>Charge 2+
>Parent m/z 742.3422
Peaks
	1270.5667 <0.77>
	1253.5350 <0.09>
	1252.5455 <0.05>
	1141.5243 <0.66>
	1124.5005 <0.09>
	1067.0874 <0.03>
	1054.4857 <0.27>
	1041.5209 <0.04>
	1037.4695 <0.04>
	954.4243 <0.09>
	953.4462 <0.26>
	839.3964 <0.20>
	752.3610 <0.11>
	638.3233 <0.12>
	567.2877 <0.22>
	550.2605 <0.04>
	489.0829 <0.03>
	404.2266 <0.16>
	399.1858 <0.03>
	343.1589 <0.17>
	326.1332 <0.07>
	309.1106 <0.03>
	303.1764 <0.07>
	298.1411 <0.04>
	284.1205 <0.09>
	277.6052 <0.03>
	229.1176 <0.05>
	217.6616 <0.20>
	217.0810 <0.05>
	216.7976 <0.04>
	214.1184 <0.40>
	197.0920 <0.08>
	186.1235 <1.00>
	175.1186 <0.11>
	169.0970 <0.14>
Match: NVESTNSNAYTQR (confidence 99%)
Molecular formula: C59H94N20O25 | Precursor error: -0.0 ppm | Bond coverage: 11 of 12 | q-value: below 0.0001 | Source protein: Leucine zipper protein 1 (LUZP1, Q86V48) | Location: 943-955 | Protein's organism: Homo sapiens | Precursor neutral mass: 1482.670 Da | Stretches of unproven order: N1-V2
Identified fragments: 175.1186: y1, 186.1235: a2, 197.0920: b2-NH3, 214.1184: b2, 217.0810: internal-ES, 229.1176: internal-VE, 303.1764: y2, 326.1332: b3-NH3, 343.1589: b3, 404.2266: y3, 550.2605: y4-NH3, 567.2877: y4, 638.3233: y5, 752.3610: y6, 839.3964: y7, 953.4462: y8, 1037.4695: y9-NH3, 1054.4857: y9, 1124.5005: y10-NH3, 1141.5243: y10, 1252.5455: y11-H2O, 1253.5350: y11-NH3, 1270.5667: y11

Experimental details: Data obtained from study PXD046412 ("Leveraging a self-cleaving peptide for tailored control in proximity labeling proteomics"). Derived from Homo sapiens. Experimental condition: material: cells; extract: streptavidin pull-down of biotinylated proteins. The sample was digested using trypsin. Which instrument? Q Exactive HF. Processing: isotope clusters collapsed and converted to charge 1; other peaks left as measured.